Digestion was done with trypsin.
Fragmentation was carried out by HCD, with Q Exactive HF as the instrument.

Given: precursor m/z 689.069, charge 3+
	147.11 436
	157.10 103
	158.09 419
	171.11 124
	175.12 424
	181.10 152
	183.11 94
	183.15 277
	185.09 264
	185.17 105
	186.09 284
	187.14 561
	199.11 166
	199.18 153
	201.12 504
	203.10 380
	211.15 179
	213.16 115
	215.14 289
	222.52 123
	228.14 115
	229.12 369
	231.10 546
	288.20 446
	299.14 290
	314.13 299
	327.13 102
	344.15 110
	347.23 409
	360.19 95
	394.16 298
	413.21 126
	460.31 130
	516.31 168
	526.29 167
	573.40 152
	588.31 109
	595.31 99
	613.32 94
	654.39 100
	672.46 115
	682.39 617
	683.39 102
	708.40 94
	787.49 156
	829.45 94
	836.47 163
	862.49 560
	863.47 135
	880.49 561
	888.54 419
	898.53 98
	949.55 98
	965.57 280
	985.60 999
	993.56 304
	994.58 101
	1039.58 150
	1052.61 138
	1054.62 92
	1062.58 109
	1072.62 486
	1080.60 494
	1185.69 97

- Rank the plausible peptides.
  - VESRPLPTLSPTDVLISIK | 99%

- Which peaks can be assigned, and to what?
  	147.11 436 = y1
	157.10 103 = SP-CO internal
	158.09 419 = none
	171.11 124 = PT-CO internal
	175.12 424 = none
	181.10 152 = PT-H2O internal
	183.11 94 = none
	183.15 277 = PL-CO internal
	185.09 264 = SP internal
	185.17 105 = VL-CO internal
	186.09 284 = none
	187.14 561 = TL-CO internal
	199.11 166 = PT internal
	199.18 153 = none
	201.12 504 = a2
	203.10 380 = none
	211.15 179 = PL internal
	213.16 115 = VL internal
	215.14 289 = TL internal
	222.52 123 = none
	228.14 115 = none
	229.12 369 = b2
	231.10 546 = none
	288.20 446 = none
	299.14 290 = none
	314.13 299 = PTD internal
	327.13 102 = none
	344.15 110 = none
	347.23 409 = y3
	360.19 95 = none
	394.16 298 = none
	413.21 126 = PTDV internal
	460.31 130 = y4
	516.31 168 = none
	526.29 167 = PTDVL internal
	573.40 152 = y5
	588.31 109 = none
	595.31 99 = none
	613.32 94 = none
	654.39 100 = a6
	672.46 115 = y6
	682.39 617 = b6
	683.39 102 = parent-NH3 3+
	708.40 94 = none
	787.49 156 = y7
	829.45 94 = none
	836.47 163 = none
	862.49 560 = b8-H2O
	863.47 135 = b8-NH3
	880.49 561 = b8
	888.54 419 = y8
	898.53 98 = none
	949.55 98 = none
	965.57 280 = a9
	985.60 999 = y9
	993.56 304 = b9
	994.58 101 = none
	1039.58 150 = none
	1052.61 138 = a10
	1054.62 92 = y10-H2O
	1062.58 109 = b10-H2O
	1072.62 486 = y10
	1080.60 494 = b10
	1185.69 97 = y11

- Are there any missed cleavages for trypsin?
  Count: 0.

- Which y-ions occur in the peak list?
  y1, y3, y4, y5, y6, y7, y8, y9, y10 and y11.